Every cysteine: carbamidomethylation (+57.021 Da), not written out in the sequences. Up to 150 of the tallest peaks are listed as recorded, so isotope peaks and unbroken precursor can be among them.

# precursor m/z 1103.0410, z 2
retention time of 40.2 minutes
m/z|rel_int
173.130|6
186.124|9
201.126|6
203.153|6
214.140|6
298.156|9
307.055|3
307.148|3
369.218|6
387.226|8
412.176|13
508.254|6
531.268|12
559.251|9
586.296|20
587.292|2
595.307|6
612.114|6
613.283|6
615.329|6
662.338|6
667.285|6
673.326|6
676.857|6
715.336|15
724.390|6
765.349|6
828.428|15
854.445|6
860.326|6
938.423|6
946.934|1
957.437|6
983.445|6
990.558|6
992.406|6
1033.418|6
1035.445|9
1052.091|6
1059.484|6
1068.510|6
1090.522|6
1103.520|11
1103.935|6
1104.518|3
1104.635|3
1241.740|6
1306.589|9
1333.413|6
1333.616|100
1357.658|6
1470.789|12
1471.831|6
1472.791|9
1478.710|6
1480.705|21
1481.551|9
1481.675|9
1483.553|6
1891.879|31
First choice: LSIPAENFPFCTIEPNEAR
Confidence: good, 90%
Modified residues: only the fixed ones
Theoretical neutral mass: 2204.0572 Da
Precursor error: +4.6 ppm
Intensity explained: 43%
Cleavages seen: 7 of 18
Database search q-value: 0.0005
Source protein: Obg-like ATPase 1 (E5676_scaffold178G00400, A0A5D3C0N4)
Location: 47-65
Precursor neutral mass: 2204.067 Da
Fragment assignments:
173.130: a2
201.126: b2
369.218: int. SIPA
559.251: int. PAENF
586.296: y5
715.336: y6
828.428: y7
854.445: b8-H2O
1333.616: y11
1480.705: y12
1891.879: y16

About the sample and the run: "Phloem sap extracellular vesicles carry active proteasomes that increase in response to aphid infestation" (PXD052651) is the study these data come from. Sample origin: Cucumis melo var. momordica. Conditions of this sample: material: phloem sap extracellular vesicles. Proteins were cut into peptides with trypsin. The experiment used TripleTOF 5600 as its mass spectrometer.